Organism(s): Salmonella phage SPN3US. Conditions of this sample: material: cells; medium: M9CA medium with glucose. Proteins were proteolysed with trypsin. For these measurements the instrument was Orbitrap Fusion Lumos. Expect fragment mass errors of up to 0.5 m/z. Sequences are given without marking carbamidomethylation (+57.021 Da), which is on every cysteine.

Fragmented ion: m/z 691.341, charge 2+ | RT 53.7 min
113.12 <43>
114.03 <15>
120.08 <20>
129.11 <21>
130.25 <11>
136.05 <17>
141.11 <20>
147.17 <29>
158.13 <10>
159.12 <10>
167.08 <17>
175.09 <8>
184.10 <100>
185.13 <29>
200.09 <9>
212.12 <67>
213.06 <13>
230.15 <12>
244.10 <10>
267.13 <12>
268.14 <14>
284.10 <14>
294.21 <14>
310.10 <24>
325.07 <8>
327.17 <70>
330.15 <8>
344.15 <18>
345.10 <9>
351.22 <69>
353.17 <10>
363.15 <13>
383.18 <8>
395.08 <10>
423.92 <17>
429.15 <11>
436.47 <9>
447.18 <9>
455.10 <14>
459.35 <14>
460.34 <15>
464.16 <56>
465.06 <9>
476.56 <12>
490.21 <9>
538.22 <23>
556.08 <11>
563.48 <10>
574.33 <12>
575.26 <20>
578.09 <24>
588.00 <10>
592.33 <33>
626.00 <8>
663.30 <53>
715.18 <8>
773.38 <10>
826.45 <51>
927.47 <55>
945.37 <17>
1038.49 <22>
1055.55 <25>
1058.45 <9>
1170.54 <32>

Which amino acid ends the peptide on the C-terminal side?
That is lysine (K).

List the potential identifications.
[Delta:H(2)C(2)]-NADQTYAQIGFK, 0.90

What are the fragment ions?
m/z 113.12: a(1)
m/z 120.08: immonium F
m/z 129.11: y(1)-18
m/z 136.05: immonium Y
m/z 141.11: b(1)
m/z 147.17: y(1)
m/z 184.10: a(2)
m/z 212.12: b(2)
m/z 294.21: y(2)
m/z 310.10: b(3)-17
m/z 327.17: b(3)
m/z 351.22: y(3)
m/z 455.10: b(4)
m/z 464.16: y(4) or y(8)(2+)
m/z 538.22: b(5)-18
m/z 574.33: y(5)-18
m/z 592.33: y(5)
m/z 663.30: y(6)
m/z 773.38: b(7)-17
m/z 826.45: y(7)
m/z 927.47: y(8)
m/z 1038.49: y(9)-17
m/z 1055.55: y(9)
m/z 1170.54: y(10)

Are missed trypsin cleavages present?
Count: 0.